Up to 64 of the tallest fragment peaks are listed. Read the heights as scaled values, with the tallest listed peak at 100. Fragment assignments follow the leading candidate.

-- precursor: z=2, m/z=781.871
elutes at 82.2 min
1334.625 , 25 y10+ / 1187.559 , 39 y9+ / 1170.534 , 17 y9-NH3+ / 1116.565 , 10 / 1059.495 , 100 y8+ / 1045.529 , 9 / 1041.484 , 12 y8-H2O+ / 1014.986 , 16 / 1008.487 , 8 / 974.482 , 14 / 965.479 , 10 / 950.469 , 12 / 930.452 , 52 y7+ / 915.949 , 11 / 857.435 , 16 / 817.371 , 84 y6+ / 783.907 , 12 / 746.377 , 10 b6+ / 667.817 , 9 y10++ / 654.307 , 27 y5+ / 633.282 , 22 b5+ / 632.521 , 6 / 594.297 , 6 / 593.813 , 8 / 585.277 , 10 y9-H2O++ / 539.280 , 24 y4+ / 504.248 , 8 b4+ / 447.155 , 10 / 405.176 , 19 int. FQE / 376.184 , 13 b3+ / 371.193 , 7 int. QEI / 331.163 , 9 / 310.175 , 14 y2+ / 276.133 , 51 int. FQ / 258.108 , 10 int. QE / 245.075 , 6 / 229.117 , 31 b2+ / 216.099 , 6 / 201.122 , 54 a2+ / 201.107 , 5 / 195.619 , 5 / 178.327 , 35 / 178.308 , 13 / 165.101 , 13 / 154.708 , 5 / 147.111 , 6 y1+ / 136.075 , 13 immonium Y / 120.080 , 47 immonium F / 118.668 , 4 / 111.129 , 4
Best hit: DIFQEIYDTQYK
Estimated probability: 99%
Elemental formula: C72H103N15O24
Share of listed intensity explained: 73%
Backbone bonds with an ion: 9 of 11

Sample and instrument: The study's record names Yarrowia lipolytica and Rhodotorula toruloides. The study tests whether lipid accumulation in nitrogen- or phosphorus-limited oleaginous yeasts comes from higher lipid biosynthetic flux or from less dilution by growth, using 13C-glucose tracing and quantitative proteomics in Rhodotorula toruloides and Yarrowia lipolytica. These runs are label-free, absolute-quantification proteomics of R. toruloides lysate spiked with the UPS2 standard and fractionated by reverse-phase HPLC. Recorded for this sample: strain: IFO0880; material: cells; method: label-free data-dependent acquisition, Orbitrap Fusion Lumos. Proteolysis: trypsin. Spectra were acquired by HCD fragmentation.